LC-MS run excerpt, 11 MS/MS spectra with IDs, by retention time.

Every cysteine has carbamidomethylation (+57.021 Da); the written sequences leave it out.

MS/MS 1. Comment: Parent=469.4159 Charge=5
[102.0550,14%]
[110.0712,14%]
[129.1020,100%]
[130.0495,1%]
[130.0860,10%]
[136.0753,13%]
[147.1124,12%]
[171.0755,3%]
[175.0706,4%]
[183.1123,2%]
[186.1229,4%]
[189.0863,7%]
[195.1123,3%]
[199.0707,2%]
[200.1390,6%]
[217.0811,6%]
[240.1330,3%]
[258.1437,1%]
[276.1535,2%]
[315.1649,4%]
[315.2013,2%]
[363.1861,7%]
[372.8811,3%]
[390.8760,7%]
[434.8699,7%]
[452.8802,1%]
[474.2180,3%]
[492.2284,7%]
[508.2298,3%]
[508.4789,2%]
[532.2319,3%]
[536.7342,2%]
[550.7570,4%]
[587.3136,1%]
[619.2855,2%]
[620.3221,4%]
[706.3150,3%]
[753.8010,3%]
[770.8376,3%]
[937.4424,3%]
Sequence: AKDSGKSEESSHYSTEKESEK, 0.99
Peaks accounted for:
Imm-E 102.0550
Imm-H 110.0712
y1-H2O 129.1020
y1-NH3 130.0860
Imm-Y 136.0753
y1 147.1124
b2-NH3 183.1123
b2 200.1390
y2-H2O 258.1437
y2 276.1535
b3 315.1649
y3 363.1861
y4-H2O 474.2180
y4 492.2284
b15^3+ 532.2319
y9^2+ 550.7570
b6 587.3136
y10^2+ 619.2855
y5 620.3221
y12^2+ 706.3150
y13^2+ 770.8376
y8 937.4424

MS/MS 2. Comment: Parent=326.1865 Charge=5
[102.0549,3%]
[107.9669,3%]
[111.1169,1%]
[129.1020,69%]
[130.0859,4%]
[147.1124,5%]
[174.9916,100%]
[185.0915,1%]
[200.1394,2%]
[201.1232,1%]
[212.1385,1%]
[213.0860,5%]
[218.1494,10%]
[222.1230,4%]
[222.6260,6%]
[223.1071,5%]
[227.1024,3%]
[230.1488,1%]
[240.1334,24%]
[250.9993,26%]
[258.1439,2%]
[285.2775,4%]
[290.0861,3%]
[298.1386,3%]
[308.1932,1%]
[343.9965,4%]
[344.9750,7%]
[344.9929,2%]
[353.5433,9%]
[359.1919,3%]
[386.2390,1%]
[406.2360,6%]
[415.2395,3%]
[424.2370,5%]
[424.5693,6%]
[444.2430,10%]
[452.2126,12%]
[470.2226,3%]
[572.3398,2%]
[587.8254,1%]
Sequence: VEKPDTKEKKPEAK, 0.99
Peaks accounted for:
Imm-E 102.0549
y1-H2O 129.1020
y1-NH3 130.0859
y1 147.1124
y2-H2O 200.1394
a2 201.1232
y2 218.1494
y4^2+ 222.6260
y9^3+ 353.5433
y7-H2O^2+ 406.2360
y7^2+ 415.2395
y11^3+ 424.2370
y11^3+ 13C 424.5693
y4 444.2430
y5 572.3398

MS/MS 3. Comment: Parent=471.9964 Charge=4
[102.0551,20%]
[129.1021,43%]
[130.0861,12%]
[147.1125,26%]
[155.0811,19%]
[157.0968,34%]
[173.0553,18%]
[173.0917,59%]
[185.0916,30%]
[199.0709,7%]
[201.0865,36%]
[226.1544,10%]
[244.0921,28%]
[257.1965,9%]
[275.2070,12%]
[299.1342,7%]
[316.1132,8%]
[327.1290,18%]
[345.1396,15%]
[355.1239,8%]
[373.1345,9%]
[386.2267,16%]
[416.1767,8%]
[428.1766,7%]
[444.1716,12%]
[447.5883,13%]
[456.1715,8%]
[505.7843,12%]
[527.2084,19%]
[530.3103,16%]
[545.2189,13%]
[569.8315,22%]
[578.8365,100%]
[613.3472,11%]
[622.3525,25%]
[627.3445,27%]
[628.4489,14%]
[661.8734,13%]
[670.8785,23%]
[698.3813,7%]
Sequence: AEDGATPSPSNETPKKKK, 0.99
Peaks accounted for:
Imm-E 102.0551
y1-H2O 129.1021
y1-NH3 130.0861
y1 147.1125
internal-PS-CO 157.0968
internal-DG 173.0553
a2 173.0917
internal-PS 185.0916
b2 201.0865
internal-PK 226.1544
internal-NE 244.0921
y2-H2O 257.1965
y2 275.2070
internal-PSN 299.1342
b3 316.1132
a4 345.1396
b4-H2O 355.1239
b4 373.1345
y10^3+ 386.2267
a5 416.1767
internal-PSNE 428.1766
b5 444.1716
y12^3+ 447.5883
b6-H2O 527.2084
y9^2+ 530.3103
b6 545.2189
y10-H2O^2+ 569.8315
y10^2+ 578.8365
y11-H2O^2+ 613.3472
y11^2+ 622.3525
y5 628.4489
y12-H2O^2+ 661.8734
y12^2+ 670.8785

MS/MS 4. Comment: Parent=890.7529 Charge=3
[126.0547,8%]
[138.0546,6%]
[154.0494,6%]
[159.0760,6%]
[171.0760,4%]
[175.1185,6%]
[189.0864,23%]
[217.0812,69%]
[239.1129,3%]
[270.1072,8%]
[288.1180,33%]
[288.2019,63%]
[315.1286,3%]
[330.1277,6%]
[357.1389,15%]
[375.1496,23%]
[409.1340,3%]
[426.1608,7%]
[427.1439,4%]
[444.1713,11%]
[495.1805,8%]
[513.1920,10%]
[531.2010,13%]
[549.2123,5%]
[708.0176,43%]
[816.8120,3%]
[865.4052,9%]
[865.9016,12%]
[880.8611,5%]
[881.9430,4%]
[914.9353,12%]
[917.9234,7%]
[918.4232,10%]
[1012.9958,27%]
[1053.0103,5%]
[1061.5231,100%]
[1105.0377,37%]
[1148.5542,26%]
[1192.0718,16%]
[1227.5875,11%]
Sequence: SEASSSPPVVTSSSHSRAPCQAGDLR, 0.90
Peaks accounted for:
internal-AS 159.0760
y1 175.1185
a2 189.0864
b2 217.0812
b3-H2O 270.1072
b3 288.1180
y2 288.2019
b4-H2O 357.1389
b4 375.1496
b5-H2O 444.1713
b6-H2O 531.2010
b6 549.2123
y16^2+ 865.4052
y16^2+ 13C 865.9016
y17^2+ 914.9353
b19-NH3^2+ 917.9234
b19-NH3^2+ 13C 918.4232
y19^2+ 1012.9958
y20-NH3^2+ 1053.0103
y20^2+ 1061.5231
y21^2+ 1105.0377
y22^2+ 1148.5542
y23^2+ 1192.0718
y24^2+ 1227.5875

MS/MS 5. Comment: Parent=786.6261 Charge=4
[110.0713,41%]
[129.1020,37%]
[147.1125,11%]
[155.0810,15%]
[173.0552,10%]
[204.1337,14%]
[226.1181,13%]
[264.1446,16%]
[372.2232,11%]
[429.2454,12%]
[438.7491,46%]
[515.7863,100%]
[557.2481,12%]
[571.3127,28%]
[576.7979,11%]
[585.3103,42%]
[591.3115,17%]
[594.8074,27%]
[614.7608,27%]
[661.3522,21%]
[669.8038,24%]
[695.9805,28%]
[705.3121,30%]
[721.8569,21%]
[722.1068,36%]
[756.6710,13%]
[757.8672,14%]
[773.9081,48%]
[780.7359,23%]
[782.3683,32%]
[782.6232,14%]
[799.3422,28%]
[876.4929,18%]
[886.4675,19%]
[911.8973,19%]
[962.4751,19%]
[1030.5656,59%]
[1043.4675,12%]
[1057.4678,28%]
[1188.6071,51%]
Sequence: DGSPGGKGDRGEN(+0.98)GSPGAPGAPGHPGPPGPVGPAGK, 0.90
Peaks accounted for:
Imm-H 110.0713
y1-H2O 129.1020
y1 147.1125
internal-PG 155.0810
b2 173.0552
y2 204.1337
internal-PGA 226.1181
y4 372.2232
y5 429.2454
y10^2+ 438.7491
y12^2+ 515.7863
b12^2+ 557.2481
y21^3+ 591.3115
b13^2+ 614.7608
y15^2+ 661.3522
b24^3+ 705.3121
y33^4+ 721.8569
y33^4+ 13C 722.1068
b26^3+ 756.6710
y35^4+ 757.8672
y18^2+ 773.9081
parent-NH3^4+ 782.3683
parent-NH3^4+ 13C 782.6232
b18^2+ 799.3422
y10 876.4929
y21^2+ 886.4675
b21^2+ 911.8973
y12 1030.5656
b24^2+ 1057.4678

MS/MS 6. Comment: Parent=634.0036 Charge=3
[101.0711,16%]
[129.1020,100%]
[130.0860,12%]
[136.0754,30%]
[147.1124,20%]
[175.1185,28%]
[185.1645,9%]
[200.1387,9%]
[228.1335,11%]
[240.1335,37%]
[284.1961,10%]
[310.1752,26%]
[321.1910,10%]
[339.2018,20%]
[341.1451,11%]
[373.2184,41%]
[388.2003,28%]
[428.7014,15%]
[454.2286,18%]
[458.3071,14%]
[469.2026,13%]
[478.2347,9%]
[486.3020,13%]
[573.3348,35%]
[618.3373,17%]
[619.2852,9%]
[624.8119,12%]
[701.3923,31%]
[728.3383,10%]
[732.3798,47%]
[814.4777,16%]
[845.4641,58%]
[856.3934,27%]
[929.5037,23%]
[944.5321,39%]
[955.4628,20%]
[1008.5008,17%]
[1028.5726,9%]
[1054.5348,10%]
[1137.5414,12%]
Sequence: KMQPDQQVVINCAIVR as its M+1 isotope, 0.90
Peaks accounted for:
Imm-Q 101.0711
y1 175.1185
internal-AIV 284.1961
internal-QPD 341.1451
b3 388.2003
b7^2+ 428.7014
y4 458.3071
internal-QPDQ 469.2026
b8^2+ 478.2347
y5 618.3373
b6 728.3383
y6 732.3798
y7 845.4641
b7 856.3934
y8 944.5321
b8 955.4628
b9 1054.5348

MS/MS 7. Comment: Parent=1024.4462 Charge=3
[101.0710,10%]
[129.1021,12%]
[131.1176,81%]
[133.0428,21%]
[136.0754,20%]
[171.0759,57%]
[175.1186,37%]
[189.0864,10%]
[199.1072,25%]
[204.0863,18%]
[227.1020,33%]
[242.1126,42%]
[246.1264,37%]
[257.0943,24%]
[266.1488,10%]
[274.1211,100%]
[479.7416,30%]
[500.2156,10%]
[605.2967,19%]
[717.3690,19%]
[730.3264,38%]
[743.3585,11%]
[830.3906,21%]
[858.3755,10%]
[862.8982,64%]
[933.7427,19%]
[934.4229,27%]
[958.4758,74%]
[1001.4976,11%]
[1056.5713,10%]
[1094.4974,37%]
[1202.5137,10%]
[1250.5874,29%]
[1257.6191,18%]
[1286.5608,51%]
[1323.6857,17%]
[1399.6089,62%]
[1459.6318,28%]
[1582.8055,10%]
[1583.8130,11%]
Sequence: ICPEPASSEQYLCGNDGVTYSSACHLR, 0.90
Peaks accounted for:
Imm-Q 101.0710
Imm-C(cam) 133.0428
Imm-Y 136.0754
y1 175.1186
a2 246.1264
b2 274.1211
b4 500.2156
y6 743.3585
y7 830.3906
y9 1094.4974
y21^2+ 1202.5137
y11 1250.5874
y23^2+ 1286.5608
y25^2+ 1399.6089

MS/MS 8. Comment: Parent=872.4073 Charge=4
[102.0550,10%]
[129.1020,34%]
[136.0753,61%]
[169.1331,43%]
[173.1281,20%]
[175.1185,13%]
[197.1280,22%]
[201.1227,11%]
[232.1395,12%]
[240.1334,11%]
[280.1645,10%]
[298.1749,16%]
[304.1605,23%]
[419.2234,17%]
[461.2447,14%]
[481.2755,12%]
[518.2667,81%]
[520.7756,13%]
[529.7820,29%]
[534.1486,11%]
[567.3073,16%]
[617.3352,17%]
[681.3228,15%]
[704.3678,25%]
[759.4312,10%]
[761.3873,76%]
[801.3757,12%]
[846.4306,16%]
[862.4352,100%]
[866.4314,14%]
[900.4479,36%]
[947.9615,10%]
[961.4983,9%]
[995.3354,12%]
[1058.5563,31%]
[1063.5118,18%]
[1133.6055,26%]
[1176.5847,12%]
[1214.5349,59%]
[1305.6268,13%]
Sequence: KPMDTDLVYIEKSPNYCEEDPVTGSVGTQGR as its M+1 isotope, 0.90
Peaks accounted for:
Imm-E 102.0550
Imm-Y 136.0753
internal-PV-CO 169.1331
internal-VT-CO 173.1281
y1 175.1185
internal-PV 197.1280
internal-VT 201.1227
y2 232.1395
internal-PVT-H2O 280.1645
internal-PVT 298.1749
y4 461.2447
y5 518.2667
y11-H2O^2+ 520.7756
y11^2+ 529.7820
internal-CEED 534.1486
y6 617.3352
y7 704.3678
y8 761.3873
b7 801.3757
y9 862.4352
b15^2+ 866.4314
b8 900.4479
b16^2+ 947.9615
y10 961.4983
y11 1058.5563
b9 1063.5118
b10 1176.5847
b20^2+ 1214.5349
b11 1305.6268

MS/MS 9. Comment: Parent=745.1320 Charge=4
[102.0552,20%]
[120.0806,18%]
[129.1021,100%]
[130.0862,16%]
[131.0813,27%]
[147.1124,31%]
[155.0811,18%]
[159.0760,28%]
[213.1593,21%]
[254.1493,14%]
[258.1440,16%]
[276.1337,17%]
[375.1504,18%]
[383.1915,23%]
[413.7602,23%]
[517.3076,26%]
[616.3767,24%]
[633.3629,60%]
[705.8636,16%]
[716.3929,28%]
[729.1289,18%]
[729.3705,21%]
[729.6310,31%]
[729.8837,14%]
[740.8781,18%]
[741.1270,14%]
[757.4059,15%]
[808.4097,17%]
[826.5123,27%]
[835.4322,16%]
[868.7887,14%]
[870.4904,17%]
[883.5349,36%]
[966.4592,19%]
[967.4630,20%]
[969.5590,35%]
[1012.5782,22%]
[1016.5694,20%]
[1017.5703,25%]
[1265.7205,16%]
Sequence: SATDVKVTADM(+15.99)VKEALEEAEKAQVAAEK, 0.90
Peaks accounted for:
Imm-E 102.0552
y1-H2O 129.1021
y1-NH3 130.0862
a2 131.0813
y1 147.1124
b2 159.0760
y2-H2O 258.1440
b4 375.1504
y7 716.3929
parent-CH4SO^4+ 729.1289
parent-NH3^4+ 740.8781
parent-NH3^4+ 13C 741.1270
y15^2+ 808.4097
y23^3+ 835.4322
b18^2+ 967.4630

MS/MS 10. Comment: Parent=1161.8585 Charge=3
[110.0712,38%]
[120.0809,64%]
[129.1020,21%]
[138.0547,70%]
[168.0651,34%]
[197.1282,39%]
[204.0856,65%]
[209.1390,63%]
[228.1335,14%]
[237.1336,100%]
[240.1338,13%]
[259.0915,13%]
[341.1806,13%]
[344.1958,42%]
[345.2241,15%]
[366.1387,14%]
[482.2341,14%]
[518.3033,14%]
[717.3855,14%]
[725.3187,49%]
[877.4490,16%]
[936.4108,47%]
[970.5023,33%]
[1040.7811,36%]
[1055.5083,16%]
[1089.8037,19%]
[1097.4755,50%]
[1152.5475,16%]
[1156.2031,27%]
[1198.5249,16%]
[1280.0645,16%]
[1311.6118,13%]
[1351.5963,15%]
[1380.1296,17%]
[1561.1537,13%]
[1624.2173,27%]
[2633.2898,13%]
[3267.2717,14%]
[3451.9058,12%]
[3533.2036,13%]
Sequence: HVSGTNEPNPVEEIFTEEYLTGEDYDSQRK, 0.90
Peaks accounted for:
Imm-H 110.0712
Imm-F 120.0809
y1-H2O 129.1020
internal-PV 197.1282
a2 209.1390
b2 237.1336
internal-EE 259.0915
b5 482.2341
y4 518.3033
b7 725.3187
b9 936.4108
y9 1097.4755
y10 1198.5249
y11 1311.6118
y23^2+ 1380.1296
y28^2+ 1624.2173

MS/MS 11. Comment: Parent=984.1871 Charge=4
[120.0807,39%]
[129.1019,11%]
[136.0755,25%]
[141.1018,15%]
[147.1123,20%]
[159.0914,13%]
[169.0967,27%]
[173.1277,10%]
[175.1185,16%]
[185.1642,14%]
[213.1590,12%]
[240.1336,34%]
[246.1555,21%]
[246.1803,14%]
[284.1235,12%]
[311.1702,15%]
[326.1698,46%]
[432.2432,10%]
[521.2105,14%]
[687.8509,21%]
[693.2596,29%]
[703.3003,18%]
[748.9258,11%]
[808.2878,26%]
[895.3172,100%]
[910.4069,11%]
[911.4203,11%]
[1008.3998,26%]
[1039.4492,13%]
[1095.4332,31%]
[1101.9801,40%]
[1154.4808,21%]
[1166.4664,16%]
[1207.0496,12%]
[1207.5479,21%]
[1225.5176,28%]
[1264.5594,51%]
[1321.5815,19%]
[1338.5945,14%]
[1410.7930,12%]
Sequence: (+43.01)-MMEEIDRFQVPTAHSEMQPLDPAAASISDGDCDAR, 0.90
Peaks accounted for:
Imm-F 120.0807
y1 175.1185
internal-PAA 240.1336
y2 246.1555
internal-DPA 284.1235
internal-PAAA 311.1702
internal-PLD 326.1698
y4 521.2105
y6 693.2596
y14^2+ 703.3003
y7 808.2878
y8 895.3172
y9 1008.3998
y10 1095.4332
y11 1166.4664
b20^2+ 1207.5479

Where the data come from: The biological material was derived from Homo sapiens. Recorded for this sample: method: strong cation exchange fractionation; extract: strong cation exchange peptide fraction; fraction: SCX fraction 5. The sample was digested using trypsin. The fragments were produced by HCD.